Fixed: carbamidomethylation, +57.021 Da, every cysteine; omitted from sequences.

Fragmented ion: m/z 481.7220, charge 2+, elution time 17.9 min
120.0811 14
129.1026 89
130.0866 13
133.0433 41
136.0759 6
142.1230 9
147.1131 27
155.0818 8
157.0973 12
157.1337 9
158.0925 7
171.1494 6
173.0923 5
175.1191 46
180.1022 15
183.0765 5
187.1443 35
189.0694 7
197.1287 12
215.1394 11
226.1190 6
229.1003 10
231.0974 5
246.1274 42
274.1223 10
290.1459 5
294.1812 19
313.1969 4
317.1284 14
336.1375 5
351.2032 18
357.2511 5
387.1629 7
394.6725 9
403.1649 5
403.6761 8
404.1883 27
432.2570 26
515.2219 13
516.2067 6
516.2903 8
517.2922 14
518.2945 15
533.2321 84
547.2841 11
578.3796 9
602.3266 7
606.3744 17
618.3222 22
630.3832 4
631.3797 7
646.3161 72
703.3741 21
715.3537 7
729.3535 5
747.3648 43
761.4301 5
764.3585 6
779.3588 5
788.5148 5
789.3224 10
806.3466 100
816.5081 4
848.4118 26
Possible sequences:
* GVCLENDR	near certain
Modifications: only the fixed ones
Elemental formula: C37H63N13O15S
Calculated mass: 961.4287 Da
Matched intensity: 54%
Order taken from the database: G1-V2
Assignments: y6 at 806.3466, a2 at 129.1026, y4 at 533.2321, y5 at 646.3161, y1 at 175.1191, int(CL-CO) at 246.1274, imm C(cam) at 133.0433, y3 at 404.1883, b3 at 317.1284, y4-H2O at 515.2219, b2 at 157.0973, int(CL) at 274.1223, y6-NH3 at 789.3224, y6-H2O++ at 394.6725, y6++ at 403.6761, y3-NH3 at 387.1629, y1-NH3 at 158.0925, y4-NH3 at 516.2067, y2 at 290.1459, int(CLE) at 403.1649
Further peaks fit a co-eluting peptide: VGRPPVPLK, charge 2, m/z 481.81; its peaks: y1 at 147.1131, b3 at 313.1969, y3 at 357.2511, b6 at 606.3744, b8 at 816.5081

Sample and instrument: Sample: Moorella thermoacetica ATCC 39073. Conditions of this sample: strain: ATCC 39073. Enzymatic digestion was performed using trypsin. The mass spectrometer used was Orbitrap Fusion Lumos, with HCD as the fragmentation method.